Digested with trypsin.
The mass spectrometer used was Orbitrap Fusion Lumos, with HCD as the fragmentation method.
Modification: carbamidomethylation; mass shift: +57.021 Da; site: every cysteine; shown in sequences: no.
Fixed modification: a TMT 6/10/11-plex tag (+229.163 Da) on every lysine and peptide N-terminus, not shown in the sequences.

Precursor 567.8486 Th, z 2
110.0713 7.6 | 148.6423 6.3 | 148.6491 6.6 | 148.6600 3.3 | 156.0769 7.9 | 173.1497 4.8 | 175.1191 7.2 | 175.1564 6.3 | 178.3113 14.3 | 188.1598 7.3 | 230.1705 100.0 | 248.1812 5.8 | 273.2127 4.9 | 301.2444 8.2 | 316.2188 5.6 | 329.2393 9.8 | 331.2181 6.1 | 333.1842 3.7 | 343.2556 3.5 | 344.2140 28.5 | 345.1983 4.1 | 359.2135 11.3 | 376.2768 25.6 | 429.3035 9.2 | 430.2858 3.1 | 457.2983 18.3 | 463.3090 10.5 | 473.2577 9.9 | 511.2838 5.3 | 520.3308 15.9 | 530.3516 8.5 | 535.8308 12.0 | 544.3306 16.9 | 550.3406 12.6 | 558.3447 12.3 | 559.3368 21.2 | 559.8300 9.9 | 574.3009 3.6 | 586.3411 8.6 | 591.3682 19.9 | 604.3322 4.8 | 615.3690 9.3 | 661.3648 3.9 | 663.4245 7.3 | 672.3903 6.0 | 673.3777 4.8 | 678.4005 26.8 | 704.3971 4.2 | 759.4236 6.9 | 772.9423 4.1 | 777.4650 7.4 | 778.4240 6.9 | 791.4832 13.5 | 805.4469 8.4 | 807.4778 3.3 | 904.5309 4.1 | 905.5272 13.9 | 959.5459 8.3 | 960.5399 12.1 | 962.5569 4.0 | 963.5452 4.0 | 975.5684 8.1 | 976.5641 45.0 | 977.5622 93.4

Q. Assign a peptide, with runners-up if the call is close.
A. NLSAGSK 0.99

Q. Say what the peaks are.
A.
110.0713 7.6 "unknown" | 148.6423 6.3 "unknown" | 148.6491 6.6 "unknown" | 148.6600 3.3 "unknown" | 156.0769 7.9 "unknown" | 173.1497 4.8 "unknown" | 175.1191 7.2 "unknown" | 175.1564 6.3 "unknown" | 178.3113 14.3 "unknown" | 188.1598 7.3 "unknown" | 230.1705 100.0 "intact tag" | 248.1812 5.8 "unknown" | 273.2127 4.9 "unknown" | 301.2444 8.2 "unknown" | 316.2188 5.6 "a1" | 329.2393 9.8 "unknown" | 331.2181 6.1 "unknown" | 333.1842 3.7 "unknown" | 343.2556 3.5 "unknown" | 344.2140 28.5 "b1" | 345.1983 4.1 "unknown" | 359.2135 11.3 "unknown" | 376.2768 25.6 "y1" | 429.3035 9.2 "a2" | 430.2858 3.1 "unknown" | 457.2983 18.3 "b2" | 463.3090 10.5 "y2" | 473.2577 9.9 "unknown" | 511.2838 5.3 "unknown" | 520.3308 15.9 "y3" | 530.3516 8.5 "unknown" | 535.8308 12.0 "unknown" | 544.3306 16.9 "b3" | 550.3406 12.6 "unknown" | 558.3447 12.3 "unknown" | 559.3368 21.2 "prec-NH3++" | 559.8300 9.9 "unknown" | 574.3009 3.6 "unknown" | 586.3411 8.6 "unknown" | 591.3682 19.9 "y4" | 604.3322 4.8 "unknown" | 615.3690 9.3 "b4" | 661.3648 3.9 "unknown" | 663.4245 7.3 "unknown" | 672.3903 6.0 "b5" | 673.3777 4.8 "unknown" | 678.4005 26.8 "y5" | 704.3971 4.2 "unknown" | 759.4236 6.9 "b6" | 772.9423 4.1 "unknown" | 777.4650 7.4 "unknown" | 778.4240 6.9 "unknown" | 791.4832 13.5 "y6" | 805.4469 8.4 "unknown" | 807.4778 3.3 "unknown" | 904.5309 4.1 "unknown" | 905.5272 13.9 "unknown" | 959.5459 8.3 "unknown" | 960.5399 12.1 "unknown" | 962.5569 4.0 "unknown" | 963.5452 4.0 "unknown" | 975.5684 8.1 "unknown" | 976.5641 45.0 "unknown" | 977.5622 93.4 "unknown"